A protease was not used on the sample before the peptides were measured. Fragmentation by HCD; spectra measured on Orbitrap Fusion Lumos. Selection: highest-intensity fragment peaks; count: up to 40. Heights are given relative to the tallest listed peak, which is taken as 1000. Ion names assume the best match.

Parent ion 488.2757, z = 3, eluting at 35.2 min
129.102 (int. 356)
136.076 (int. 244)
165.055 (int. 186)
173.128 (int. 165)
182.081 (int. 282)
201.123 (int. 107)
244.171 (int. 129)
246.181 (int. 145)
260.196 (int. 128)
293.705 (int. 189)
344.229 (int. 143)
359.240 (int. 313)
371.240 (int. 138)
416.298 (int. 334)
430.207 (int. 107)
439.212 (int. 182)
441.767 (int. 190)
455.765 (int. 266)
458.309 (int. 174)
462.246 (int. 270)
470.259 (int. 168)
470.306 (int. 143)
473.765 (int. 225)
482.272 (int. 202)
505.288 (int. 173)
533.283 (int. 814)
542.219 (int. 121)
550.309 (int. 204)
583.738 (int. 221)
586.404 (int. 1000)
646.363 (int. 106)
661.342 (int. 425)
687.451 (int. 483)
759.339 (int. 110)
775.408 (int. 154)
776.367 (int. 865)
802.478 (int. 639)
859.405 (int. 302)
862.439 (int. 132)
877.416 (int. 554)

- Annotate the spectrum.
  416.298 is y3, 244.171 is y4^2, 586.404 is y5, 293.705 is y5^2, 687.451 is y6, 344.229 is y6^2, 802.478 is y7, 462.246 is b4, 533.283 is b5, 661.342 is b6, 776.367 is b7, 877.416 is b8, 439.212 is b8^2, 129.102 is y1-18, 470.306 is y4-17, 759.339 is b7-17, 859.405 is b8-18, 430.207 is b8-18^2, 505.288 is a5, 482.272 is p-18^3, 173.128 is internal TV-28, 201.123 is internal TV

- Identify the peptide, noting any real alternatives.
  GRFTAQDTVAIRK
Conf.: 99%

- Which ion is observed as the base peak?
  Ion y5 is the peak at m/z 586.404: the last 5 residues (VAIRK), charge 1+.